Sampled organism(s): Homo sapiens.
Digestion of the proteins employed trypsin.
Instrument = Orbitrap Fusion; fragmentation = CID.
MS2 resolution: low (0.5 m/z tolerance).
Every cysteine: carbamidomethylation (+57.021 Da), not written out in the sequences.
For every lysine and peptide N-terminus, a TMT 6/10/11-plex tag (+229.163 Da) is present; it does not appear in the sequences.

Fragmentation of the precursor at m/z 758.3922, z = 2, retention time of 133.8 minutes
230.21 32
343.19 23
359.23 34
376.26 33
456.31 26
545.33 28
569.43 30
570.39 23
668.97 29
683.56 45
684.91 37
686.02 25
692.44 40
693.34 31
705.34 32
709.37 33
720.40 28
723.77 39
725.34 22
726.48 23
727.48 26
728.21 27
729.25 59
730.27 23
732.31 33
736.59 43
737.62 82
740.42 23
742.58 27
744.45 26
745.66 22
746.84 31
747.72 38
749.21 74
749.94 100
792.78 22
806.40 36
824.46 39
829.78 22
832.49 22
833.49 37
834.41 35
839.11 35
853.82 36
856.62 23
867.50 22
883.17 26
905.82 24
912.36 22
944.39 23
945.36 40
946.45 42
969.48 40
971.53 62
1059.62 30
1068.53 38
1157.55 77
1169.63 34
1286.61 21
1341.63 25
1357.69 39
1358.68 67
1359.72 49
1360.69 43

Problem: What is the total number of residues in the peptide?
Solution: 10 residues.

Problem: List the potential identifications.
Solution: {"EWFNYVTATR": "99%"}

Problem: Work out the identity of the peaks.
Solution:
* 824.46 = y7
* 971.53 = y8
* 1157.55 = y9
* 359.23 = b1
* 545.33 = b2
* 692.44 = b3
* 806.40 = b4
* 969.48 = b5
* 1068.53 = b6
* 1169.63 = b7
* 1341.63 = b9
* 749.21 = prec-H2O²⁺

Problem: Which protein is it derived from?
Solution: Bridge-like lipid transfer protein family member 1 (BLTP1, Q2LD37), residues 4757 to 4766.